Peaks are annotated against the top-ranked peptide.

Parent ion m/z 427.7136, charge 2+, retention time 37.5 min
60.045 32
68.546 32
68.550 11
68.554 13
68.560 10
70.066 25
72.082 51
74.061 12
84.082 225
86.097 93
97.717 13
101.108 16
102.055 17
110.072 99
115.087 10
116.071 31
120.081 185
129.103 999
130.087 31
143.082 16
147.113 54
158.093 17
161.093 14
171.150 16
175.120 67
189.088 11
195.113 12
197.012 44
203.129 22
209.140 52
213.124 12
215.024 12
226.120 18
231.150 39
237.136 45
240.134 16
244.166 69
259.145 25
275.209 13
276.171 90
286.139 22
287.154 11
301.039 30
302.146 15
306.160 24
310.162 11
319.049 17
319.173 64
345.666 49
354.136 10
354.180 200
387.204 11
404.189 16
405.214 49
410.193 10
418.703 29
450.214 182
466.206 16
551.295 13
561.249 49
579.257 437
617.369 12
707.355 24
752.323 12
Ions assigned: y5 = 579.26, imm. K-NH3 = 84.08, y6²⁺ = 354.18, imm. F = 120.08, y4 = 450.21, b2 = 276.17, y1 = 175.12, y3 = 319.17, y6-NH3²⁺ = 345.67, y5-H2O = 561.25, b3 = 405.21, imm. S = 60.05, b2-NH3 = 259.15, y6 = 707.36, y1-NH3 = 158.09, imm. E = 102.06, imm. K = 101.11, y3-NH3 = 302.15, b3-H2O = 387.20
What it could be:
#1 FKEMGSR (prob. 99%)
Modifications: none; Formula: C36H59N11O11S; Error: +1.2 ppm; Explained intensity: 45%; Bond coverage: 5 of 6; Order taken from the database: G5-S6

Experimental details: Sampled organism(s): Staphylococcus aureus. Cytoplasmic protein extracts from cells grown 6 h, trypsin digestion, label-free spectral count nanoLC-MS/MS (TripleTOF 5600 or Q Exactive), in triplicate. Recorded for this sample: material: cytoplasmic proteins; method: label-free nanoLC-MS/MS. Proteins were cut into peptides with trypsin.